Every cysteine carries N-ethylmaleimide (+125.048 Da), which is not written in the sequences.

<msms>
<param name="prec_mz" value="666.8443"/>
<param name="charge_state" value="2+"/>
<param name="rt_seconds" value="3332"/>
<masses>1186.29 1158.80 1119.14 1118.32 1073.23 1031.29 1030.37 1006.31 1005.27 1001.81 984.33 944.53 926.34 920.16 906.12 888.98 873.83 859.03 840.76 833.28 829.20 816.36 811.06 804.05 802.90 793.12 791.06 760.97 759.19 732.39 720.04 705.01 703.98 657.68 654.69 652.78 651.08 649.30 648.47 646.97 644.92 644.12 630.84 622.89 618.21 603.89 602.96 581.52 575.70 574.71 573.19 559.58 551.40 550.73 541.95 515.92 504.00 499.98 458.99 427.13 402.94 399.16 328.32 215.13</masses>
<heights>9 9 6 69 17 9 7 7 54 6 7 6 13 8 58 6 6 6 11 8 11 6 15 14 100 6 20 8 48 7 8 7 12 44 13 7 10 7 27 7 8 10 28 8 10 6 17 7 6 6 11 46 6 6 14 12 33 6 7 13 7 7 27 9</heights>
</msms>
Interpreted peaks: y(2) +CR = 402.94 | y(3) +T = 504.00 | y(4) +V = 602.96 | y(5) +T = 703.98 | y(6) +S = 791.06 | y(7) +D = 906.12 | y(8) +V = 1005.27 | y(9) +I = 1118.32 | y(9)(2+) = 559.58 | b(2) +TI = 215.13 | b(4) +IV = 427.13 | b(5) +D = 541.95 | b(8) +STV = 829.20 | a(4) = 399.16 | precursor-H2O(2+) = 657.68 | y(4) isotope = 603.89 | y(5) isotope = 705.01 | y(8) isotope = 1006.31 | y(9) isotope = 1119.14
Putative IDs:
* TIIVDSTVTCR 99%
Chemical formula: C56H97N15O20S | Calculated monoisotopic mass: 1331.6755 Da | Error: -1.1 ppm | Matched intensity: 44% | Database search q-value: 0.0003 | Measured neutral mass: 1331.674 Da

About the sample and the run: Digestion was done with trypsin. Setup: Orbitrap Fusion Lumos, CID. MS2 resolution: low (0.5 m/z tolerance).